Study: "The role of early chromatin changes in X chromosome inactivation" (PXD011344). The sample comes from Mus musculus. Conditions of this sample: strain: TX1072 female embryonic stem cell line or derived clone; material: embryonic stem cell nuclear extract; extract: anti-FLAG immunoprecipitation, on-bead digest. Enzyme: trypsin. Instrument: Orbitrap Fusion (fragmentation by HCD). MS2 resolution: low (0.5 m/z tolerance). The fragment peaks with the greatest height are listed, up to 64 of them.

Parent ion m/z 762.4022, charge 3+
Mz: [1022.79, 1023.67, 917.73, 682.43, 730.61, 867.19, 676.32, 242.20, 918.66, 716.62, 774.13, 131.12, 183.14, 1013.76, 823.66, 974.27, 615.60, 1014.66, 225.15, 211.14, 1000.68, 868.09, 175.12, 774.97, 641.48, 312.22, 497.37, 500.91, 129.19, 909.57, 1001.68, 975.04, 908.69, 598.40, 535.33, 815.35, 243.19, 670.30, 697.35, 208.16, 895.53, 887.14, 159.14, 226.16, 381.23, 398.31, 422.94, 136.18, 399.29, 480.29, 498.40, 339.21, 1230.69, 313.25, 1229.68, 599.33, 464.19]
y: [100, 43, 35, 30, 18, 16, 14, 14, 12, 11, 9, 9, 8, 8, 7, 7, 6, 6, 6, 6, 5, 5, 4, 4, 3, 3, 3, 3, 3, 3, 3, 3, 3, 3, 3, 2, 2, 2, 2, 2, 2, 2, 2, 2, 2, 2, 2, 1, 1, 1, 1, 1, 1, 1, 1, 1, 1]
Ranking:
#1 LQPLTSVDSDNDFVTPKPRR (prob. 99%)
Modified residues: none
Elemental formula: C99H161N29O33
Monoisotopic mass: 2284.1812 Da
Explained intensity: 62%
Bond coverage: 10 of 19
Source protein: Condensin complex subunit 1 (Ncapd2, Q8K2Z4)
Taxon: Mus musculus
Observed mass: 2284.185 Da
Residues the ladder does not order: L1-Q2, S9-D10, N11-D12, F13-R19
Peak annotations:
y1	175.12
b2-NH3	225.15
b2	242.20
b3	339.21
y8++	500.91
b5-H2O	535.33
y10++	615.60
y18-H2O+++	676.32
y18+++	682.43
y12++	716.62
y13++	774.13
y14++	823.66
y15++	867.19
y16++	917.73
y17++	974.27
y8	1000.68
y8 isotope	1001.68
y18-H2O++	1013.76
y18++	1022.79
y10	1229.68